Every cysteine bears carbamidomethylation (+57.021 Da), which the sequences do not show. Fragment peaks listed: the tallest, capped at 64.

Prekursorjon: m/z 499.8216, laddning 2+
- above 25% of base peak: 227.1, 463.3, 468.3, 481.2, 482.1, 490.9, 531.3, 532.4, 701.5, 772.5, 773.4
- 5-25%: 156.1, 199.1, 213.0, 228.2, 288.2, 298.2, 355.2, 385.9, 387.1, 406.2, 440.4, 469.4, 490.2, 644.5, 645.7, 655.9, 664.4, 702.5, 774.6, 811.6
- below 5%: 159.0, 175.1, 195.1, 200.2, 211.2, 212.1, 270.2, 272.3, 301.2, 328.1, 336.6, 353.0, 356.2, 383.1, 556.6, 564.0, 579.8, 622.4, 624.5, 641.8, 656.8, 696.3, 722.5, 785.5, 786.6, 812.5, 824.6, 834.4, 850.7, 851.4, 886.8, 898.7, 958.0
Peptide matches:
1) LLAGIGSVLR, probability 0.99
Theoretical neutral mass: 997.6284 Da
Share of listed intensity explained: 60%
Backbone bonds with an ion: 6 of 9
Residues whose order the peaks leave open: G6-V8
Interpreted peaks: 175.1 -> y1; 199.1 -> a2; 227.1 -> b2; 288.2 -> y2; 298.2 -> b3; 355.2 -> b4; 356.2 -> b4 13C; 387.1 -> y3 or y8++; 468.3 -> b5; 469.4 -> b5 13C; 490.9 -> precursor-H2O++; 531.3 -> y5; 532.4 -> y5 13C; 644.5 -> y6; 701.5 -> y7; 702.5 -> y7 13C; 772.5 -> y8; 773.4 -> y8 13C; 824.6 -> b9

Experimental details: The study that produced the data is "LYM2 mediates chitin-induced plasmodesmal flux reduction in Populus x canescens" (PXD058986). Sample: Populus tremula x Populus alba. Sample details: strain: INRA 717-1B4; material: leaf; extract: chitin bead affinity pull-down, SDS-PAGE gel slice in-gel tryptic digest. Protease: trypsin. The mass spectrometer was LTQ Orbitrap Velos. Fragments were measured at unit resolution, so match them within 0.5 m/z.